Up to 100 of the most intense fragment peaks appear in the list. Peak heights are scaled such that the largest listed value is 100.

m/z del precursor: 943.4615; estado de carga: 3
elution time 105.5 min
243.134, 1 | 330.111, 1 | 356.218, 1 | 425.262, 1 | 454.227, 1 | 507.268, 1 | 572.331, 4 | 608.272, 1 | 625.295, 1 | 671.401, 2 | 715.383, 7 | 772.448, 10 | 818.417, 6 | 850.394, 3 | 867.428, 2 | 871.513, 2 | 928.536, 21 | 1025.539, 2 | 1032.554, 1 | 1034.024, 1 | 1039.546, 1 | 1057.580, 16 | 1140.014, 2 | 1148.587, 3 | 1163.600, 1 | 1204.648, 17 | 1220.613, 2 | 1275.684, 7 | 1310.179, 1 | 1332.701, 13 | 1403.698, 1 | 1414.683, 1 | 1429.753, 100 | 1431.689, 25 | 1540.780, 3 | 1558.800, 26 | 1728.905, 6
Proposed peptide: EMSANPLENNGIEPGAFEGVTVFHIR
ID confidence: 0.99
PTMs: none
Calculated monoisotopic mass: 2827.3599 Da
Share of listed intensity explained: 82%
Bonds covered: 14 of 25
Protein: Asporin (Aspn, Q99MQ4)
Precursor neutral mass: 2827.363 Da
Interpreted peaks: internal-LE = 243.134 | b(3)-H2O+ = 330.111 | y(3)+ = 425.262 | internal-NPLE = 454.227 | y(4)+ = 572.331 | internal-PLENNG = 625.295 | y(5)+ = 671.401 | y(13)++ = 715.383 | y(6)+ = 772.448 | y(7)+ = 871.513 | y(8)+ = 928.536 | y(9)+ = 1057.580 | y(21)++ = 1148.587 | y(10)+ = 1204.648 | y(11)+ = 1275.684 | y(12)+ = 1332.701 | precursor++ = 1414.683 | y(13)+ = 1429.753 | y(14)-H2O+ = 1540.780 | y(14)+ = 1558.800 | y(16)+ = 1728.905

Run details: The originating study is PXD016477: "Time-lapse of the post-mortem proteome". Sample: Mus musculus. Dentaries cleaned, crushed, HCl-demineralised; pellet resuspended in ammonium bicarbonate/DTT/urea, trypsin digested; nano-LC C18 120 min gradient on Q Exactive, DDA top-10, label-free spectral counting. The digest was prepared with trypsin. MS/MS acquired on Q Exactive.